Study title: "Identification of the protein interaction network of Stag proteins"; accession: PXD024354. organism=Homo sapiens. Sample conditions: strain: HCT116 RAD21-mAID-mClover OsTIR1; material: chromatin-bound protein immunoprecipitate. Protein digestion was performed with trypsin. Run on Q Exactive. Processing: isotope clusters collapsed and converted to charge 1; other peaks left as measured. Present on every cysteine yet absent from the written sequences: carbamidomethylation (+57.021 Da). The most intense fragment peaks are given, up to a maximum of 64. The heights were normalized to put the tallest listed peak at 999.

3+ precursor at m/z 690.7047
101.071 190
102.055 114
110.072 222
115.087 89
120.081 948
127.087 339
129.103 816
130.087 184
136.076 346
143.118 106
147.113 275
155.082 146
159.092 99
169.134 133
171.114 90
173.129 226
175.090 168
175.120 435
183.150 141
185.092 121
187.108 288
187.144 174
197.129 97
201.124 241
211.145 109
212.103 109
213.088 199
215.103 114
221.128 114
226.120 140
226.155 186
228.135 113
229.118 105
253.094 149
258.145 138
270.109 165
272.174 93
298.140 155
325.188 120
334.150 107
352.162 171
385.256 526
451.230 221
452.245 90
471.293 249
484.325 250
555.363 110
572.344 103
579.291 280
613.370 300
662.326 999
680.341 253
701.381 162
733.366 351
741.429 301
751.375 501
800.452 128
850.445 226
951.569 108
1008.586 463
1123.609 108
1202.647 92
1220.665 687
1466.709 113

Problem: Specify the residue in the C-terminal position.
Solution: Arginine, i.e. R.

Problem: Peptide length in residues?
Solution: 19 residues.

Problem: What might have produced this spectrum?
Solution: HDVVQTAVPDGPLQEVPLR [0.99]

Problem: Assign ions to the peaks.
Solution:
- immonium Q, 101.071
- immonium E, 102.055
- immonium H, 110.072
- internal GP-CO, 127.087
- internal AV-CO, 143.118
- internal GP, 155.082
- internal VP-CO, 169.134
- internal AV, 171.114
- y1, 175.120
- internal PL-CO, 183.150
- internal PD-CO, 185.092
- internal DV-CO, 187.108
- internal VP, 197.129
- internal EV-CO, 201.124
- internal PL, 211.145
- internal PD, 213.088
- internal DV, 215.103
- b4^2+, 226.120
- internal VQ, 228.135
- internal EV, 229.118
- b2, 253.094
- internal PDG, 270.109
- b3-H2O, 334.150
- b3, 352.162
- y3, 385.256
- b4, 451.230
- y4, 484.325
- b5, 579.291
- y5, 613.370
- b6-H2O, 662.326
- b6, 680.341
- b7-H2O, 733.366
- y6, 741.429
- b7, 751.375
- b8, 850.445
- y8, 951.569
- y9, 1008.586
- y10, 1123.609
- y11-H2O, 1202.647
- y11, 1220.665

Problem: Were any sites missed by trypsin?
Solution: Missed cleavages: none.

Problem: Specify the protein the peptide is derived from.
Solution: Small subunit processome component 20 homolog (UTP20, O75691), residues 704 to 722.

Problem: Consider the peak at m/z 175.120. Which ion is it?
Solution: It is y1 at m/z 175.120: the last residue (R), charge 1+.

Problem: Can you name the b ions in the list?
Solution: b2, b3, b4, b5, b6, b7 and b8.